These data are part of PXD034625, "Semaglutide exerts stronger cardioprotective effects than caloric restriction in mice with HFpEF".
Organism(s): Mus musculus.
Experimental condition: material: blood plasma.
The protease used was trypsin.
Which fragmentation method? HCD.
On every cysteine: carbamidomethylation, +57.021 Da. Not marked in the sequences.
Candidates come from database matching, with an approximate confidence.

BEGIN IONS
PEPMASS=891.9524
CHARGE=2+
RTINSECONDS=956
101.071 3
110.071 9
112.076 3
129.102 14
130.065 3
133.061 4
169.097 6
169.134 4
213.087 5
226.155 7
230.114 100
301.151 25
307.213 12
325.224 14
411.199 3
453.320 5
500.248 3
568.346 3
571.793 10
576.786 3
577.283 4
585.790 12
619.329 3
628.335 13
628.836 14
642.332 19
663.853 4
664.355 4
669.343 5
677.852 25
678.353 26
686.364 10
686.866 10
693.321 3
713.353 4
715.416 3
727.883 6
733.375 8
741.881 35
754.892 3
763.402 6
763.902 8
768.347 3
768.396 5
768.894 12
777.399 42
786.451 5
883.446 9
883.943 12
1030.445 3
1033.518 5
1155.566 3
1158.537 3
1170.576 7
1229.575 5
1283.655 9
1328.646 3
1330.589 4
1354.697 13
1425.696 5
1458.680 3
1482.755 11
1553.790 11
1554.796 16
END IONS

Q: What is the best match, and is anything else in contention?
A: KPVKDFASCHLAQAPN (99%)

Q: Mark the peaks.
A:
  101.07 imm Q
  110.07 imm H
  133.06 y1
  169.10 int AP
  213.09 y2-NH3
  226.16 b2
  230.11 y2
  301.15 y3
  307.21 b3-H2O
  325.22 b3
  411.20 y4-H2O
  453.32 b4
  500.25 y5
  568.35 b5
  576.79 b10-H2O++
  577.28 b10-NH3++
  585.79 b10++
  642.33 b11++
  669.34 b12-NH3++
  677.85 b12++
  678.35 b12++ 13C
  715.42 b6
  741.88 b13++
  768.40 b14-H2O++
  768.89 b14-NH3++
  777.40 b14++
  786.45 b7
  883.45 p-NH3++
  883.94 p-NH3++ 13C
  1033.52 b9
  1170.58 b10
  1283.66 b11
  1330.59 y12
  1354.70 b12
  1458.68 y13
  1482.76 b13
  1553.79 b14
  1554.80 b14 13C

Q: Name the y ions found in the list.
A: y1, y2, y3, y5, y12 and y13.

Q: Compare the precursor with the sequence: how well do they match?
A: m/z (calc) = 891.9514; error = +1.1 ppm.